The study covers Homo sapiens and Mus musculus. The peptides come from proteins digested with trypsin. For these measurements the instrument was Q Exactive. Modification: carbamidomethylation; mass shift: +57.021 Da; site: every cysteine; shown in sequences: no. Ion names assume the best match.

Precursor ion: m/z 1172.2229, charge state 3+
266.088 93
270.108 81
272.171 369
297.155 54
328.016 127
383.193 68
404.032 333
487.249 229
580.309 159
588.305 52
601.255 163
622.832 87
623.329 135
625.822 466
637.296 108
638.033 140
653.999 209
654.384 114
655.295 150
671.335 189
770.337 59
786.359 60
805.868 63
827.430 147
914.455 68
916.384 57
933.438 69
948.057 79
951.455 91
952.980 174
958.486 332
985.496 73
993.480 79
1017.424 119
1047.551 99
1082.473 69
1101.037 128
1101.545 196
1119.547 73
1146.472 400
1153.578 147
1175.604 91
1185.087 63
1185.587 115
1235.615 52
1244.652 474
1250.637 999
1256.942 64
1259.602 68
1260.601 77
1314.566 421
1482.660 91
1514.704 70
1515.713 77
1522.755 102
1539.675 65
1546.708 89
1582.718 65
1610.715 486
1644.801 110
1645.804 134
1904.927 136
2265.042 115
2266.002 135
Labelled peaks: int. PGD (270.11), int. APAG (297.16), int. PGDL (383.19), y5 (487.25), int. PPAAKD (580.31), b5 (601.26), y13++ (625.82), y7 (671.34), b15++ (770.34), y8 (786.36), b16++ (805.87), y9 (914.46), b8 (916.38), y20++ (952.98), y10 (985.50), b9 (1017.42), b10-CH4SO (1082.47), y24++ (1101.04), y24++ iso1 (1101.55), b10 (1146.47), y12 (1153.58), y26++ (1185.09), y26++ iso1 (1185.59), y13 (1250.64), b12 (1314.57), b14 (1482.66), b31++ (1514.70), y16 (1522.76), b15 (1539.68), b16-CH4SO (1546.71), a16 (1582.72), b16 (1610.72), y20 (1904.93), b23 (2265.04)
Best candidate: DRAEEPM[Oxidation]ATEPAPAGAPGDLGSQPPAAKDPSPSVQG, probability 90%
PTMs: oxidation on M7 | Calculated monoisotopic mass: 3513.6318 Da | Explained intensity: 58% | Protein: Clustered mitochondria protein homolog (CLUH, O75153) | Precursor neutral mass: 3513.647 Da | Residues whose order the peaks leave open: D1-E5, P6-A8, P11-A12, P13-A14, P17-L20, G21-Q23, P25-A26, P30-S31, P32-G36